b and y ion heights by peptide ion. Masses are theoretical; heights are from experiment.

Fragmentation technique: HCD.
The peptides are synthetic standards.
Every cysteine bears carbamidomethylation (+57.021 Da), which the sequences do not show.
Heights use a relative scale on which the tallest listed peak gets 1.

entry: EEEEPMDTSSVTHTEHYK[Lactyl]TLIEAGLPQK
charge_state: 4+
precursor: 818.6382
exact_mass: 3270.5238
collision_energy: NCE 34
x: [147.113,259.092,275.171,372.224,388.135,485.308,517.178,542.330,613.367,742.409,785.435,804.752,843.094,855.493,886.774,919.125,968.578,969.010,1019.534,1069.068,1069.625,1112.584,1156.100,1206.624,1264.137,1269.741,1329.658,1432.805]
i: [0.08,0.42,0.05,1.00,0.06,0.04,0.03,0.12,0.19,0.23,0.01,0.02,0.02,0.16,0.03,0.12,0.09,0.06,0.12,0.03,0.15,0.05,0.07,0.06,0.13,0.08,0.08,0.06]
annotation: ["y1","b2","y2","y3","b3","y4","b4","y5","y6","y7","y13++","y21+++","y22+++","y8","y23+++","y24+++","y9","y16++","y17++","y18++","y10","y19++","y20++","y21++","y22++","y11","y23++","y12"]

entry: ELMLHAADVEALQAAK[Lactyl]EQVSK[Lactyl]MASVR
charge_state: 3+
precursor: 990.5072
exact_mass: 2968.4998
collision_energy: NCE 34
x: [175.119,243.134,274.187,361.219,432.257,563.297,590.787,624.317,695.354,763.413,766.392,850.445,881.419,949.514,980.487,1077.572,1109.530,1180.567,1206.615,1293.651,1406.731,1421.709,1477.768,1548.805,1563.784]
i: [0.78,0.09,0.12,0.39,0.23,0.42,0.17,0.15,0.18,0.23,0.17,1.00,0.26,0.42,0.32,0.63,0.33,0.72,0.92,0.38,0.32,0.33,0.33,0.24,0.18]
annotation: ["y1","b2","y2","y3","y4","y5","b11++","b5","b6","y6","b7","y7","b8","y8","b9","y9","b10","b11","y10","b12","y11","b13","y12","y13","b15"]

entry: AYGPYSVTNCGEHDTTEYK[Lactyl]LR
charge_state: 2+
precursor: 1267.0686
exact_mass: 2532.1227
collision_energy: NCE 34
x: [175.119,288.203,292.129,488.319,651.382,780.425,881.473,982.520,1097.547,1170.488,1180.013,1234.606,1420.670]
i: [0.87,0.17,0.18,0.34,0.60,0.31,0.38,1.00,0.54,0.29,0.33,0.76,0.70]
annotation: ["y1","y2","b3","y3","y4","y5","y6","y7","y8","b11","b20++","y9","y11"]

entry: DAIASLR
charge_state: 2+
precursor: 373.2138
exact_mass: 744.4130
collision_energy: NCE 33
x: [175.119,187.071,288.203,300.155,375.235,446.272,559.356,630.393]
i: [0.35,0.18,0.04,0.02,0.24,1.00,0.34,0.01]
annotation: ["y1","b2","y2","b3","y3","y4","y5","y6"]

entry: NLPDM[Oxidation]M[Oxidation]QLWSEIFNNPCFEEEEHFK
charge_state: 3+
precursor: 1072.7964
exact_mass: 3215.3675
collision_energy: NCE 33
x: [147.113,228.134,294.181,325.187,431.240,474.209,560.283,689.325,818.368,862.343,947.411,1094.479,1495.128]
i: [0.81,0.59,1.00,0.25,0.45,0.15,0.21,0.16,0.31,0.18,0.35,0.77,0.24]
annotation: ["y1","b2","y2","b3","y3","y7++","y4","y5","y6","b7","y7","y8","y23++"]

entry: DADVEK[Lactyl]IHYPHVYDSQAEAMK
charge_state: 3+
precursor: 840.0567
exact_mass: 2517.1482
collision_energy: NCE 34
x: [147.113,187.071,278.153,302.098,349.190,401.167,478.233,530.209,549.270,639.793,688.319,689.325,730.325,764.361,769.851,838.380,879.388,1042.451,1059.502,1141.519,1143.532,1375.631,1377.643,1538.694]
i: [0.33,0.48,0.23,1.00,0.20,0.12,0.12,0.10,0.09,0.06,0.13,0.23,0.16,0.22,0.08,0.10,0.15,0.40,0.12,0.11,0.16,0.53,0.23,0.08]
annotation: ["y1","b2","y2","b3","y3","b4","y4","b5","y5","y11++","y12++","b11++","b6","y7","y13++","y14++","y8","y9","y17++","y10","b9","y12","b11","y13"]

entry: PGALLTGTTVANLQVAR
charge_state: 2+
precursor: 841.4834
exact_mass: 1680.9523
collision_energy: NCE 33
x: [155.081,175.119,226.119,246.156,339.203,345.224,452.287,473.283,553.334,700.410,771.447,870.516,971.563,1072.611,1129.632,1209.684,1230.680,1343.764,1456.848]
i: [0.26,0.18,0.89,0.04,0.58,0.06,0.17,0.04,0.04,0.06,0.19,0.11,0.21,0.17,0.61,0.04,1.00,0.42,0.05]
annotation: ["b2","y1","b3","y2","b4","y3","b5","y4","b6","y6","y7","y8","y9","y10","y11","b13","y12","y13","y14"]

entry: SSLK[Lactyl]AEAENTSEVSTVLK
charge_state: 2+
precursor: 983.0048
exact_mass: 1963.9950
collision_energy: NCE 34
x: [147.113,175.071,260.197,288.155,359.265,460.313,488.271,547.345,559.309,646.413,775.456,862.488,963.536,1077.579,1206.621,1277.658,1406.701,1477.738]
i: [0.47,0.22,0.70,0.55,0.24,0.33,0.51,1.00,0.25,0.55,0.20,0.44,0.32,0.61,0.50,0.70,0.64,0.77]
annotation: ["y1","b2","y2","b3","y3","y4","b4","y5","b5","y6","y7","y8","y9","y10","y11","y12","y13","y14"]

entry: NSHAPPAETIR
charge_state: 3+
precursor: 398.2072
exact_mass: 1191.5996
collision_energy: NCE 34
x: [175.119,254.119,288.203,339.141,389.251,410.178,507.231,518.293,589.330,686.383,783.436]
i: [1.00,0.27,0.44,0.39,0.51,0.70,0.45,0.73,0.63,0.15,0.13]
annotation: ["y1","b5++","y2","b3","y3","b4","b5","y4","y5","y6","y7"]

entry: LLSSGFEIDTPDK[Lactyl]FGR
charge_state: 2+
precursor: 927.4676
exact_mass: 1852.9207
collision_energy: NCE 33
x: [175.119,227.175,232.140,314.207,379.209,401.239,458.261,579.325,605.329,694.352,734.372,791.405,814.384,847.456,892.452,962.483,1007.479,1120.563,1249.606,1396.674,1453.696,1540.728,1627.760,1740.844]
i: [0.10,0.32,0.13,0.10,0.14,0.01,0.03,0.47,0.03,0.04,0.07,0.79,0.01,0.01,0.97,0.01,1.00,0.65,0.55,0.22,0.23,0.15,0.28,0.01]
annotation: ["y1","b2","y2","b3","y3","b4","b5","y4","b6","y5","b7","y6","y14++","b8","y7","b9","y8","y9","y10","y11","y12","y13","y14","y15"]

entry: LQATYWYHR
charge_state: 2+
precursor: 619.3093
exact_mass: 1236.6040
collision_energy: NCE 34
x: [175.119,242.150,312.178,996.469]
i: [0.63,1.00,0.39,0.84]
annotation: ["y1","b2","y2","y7"]